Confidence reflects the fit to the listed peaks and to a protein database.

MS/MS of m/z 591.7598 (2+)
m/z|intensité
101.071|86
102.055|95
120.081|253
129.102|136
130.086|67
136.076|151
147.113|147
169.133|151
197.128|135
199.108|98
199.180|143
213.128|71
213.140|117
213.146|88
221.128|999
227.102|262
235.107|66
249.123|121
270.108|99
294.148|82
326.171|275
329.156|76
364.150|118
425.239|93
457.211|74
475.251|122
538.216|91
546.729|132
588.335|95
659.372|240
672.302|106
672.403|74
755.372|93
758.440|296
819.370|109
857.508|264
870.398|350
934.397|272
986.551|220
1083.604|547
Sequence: TFDFSQYM[Oxidation]K
Reliability: firm
Modified residues: oxidation on M8; Elemental formula: C54H75N11O17S; Theoretical neutral mass: 1181.5063 Da; Bonds covered: 6 of 8; From protein: DNA mismatch repair protein Msh2 (MSH2, P43246); Residues: 293-301; Termini: one end was not made by the enzyme; Residues whose order the peaks leave open: T1-F2, S5-Q6
Peaks accounted for:
- 101.071: imm Q
- 120.081: imm F
- 129.102: y1-H2O
- 130.086: y1-NH3
- 136.076: imm Y
- 147.113: y1
- 221.128: a2
- 249.123: b2
- 294.148: y2
- 364.150: b3
- 457.211: y3
- 672.302: y5
- 755.372: y6-CH4SO
- 819.370: y6
- 870.398: y7-CH4SO
- 934.397: y7

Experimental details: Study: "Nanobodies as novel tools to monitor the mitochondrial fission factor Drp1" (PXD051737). organism=Homo sapiens. Conditions of this sample: strain: U2OS; material: cell lysate pull-down (bound fraction); extract: nanotrap immunoprecipitation. Peptides were produced with trypsin as the protease. Spectra were acquired on Q Exactive HF. Fragment peaks have been charge-reduced to 1+ wherever their charge could be determined.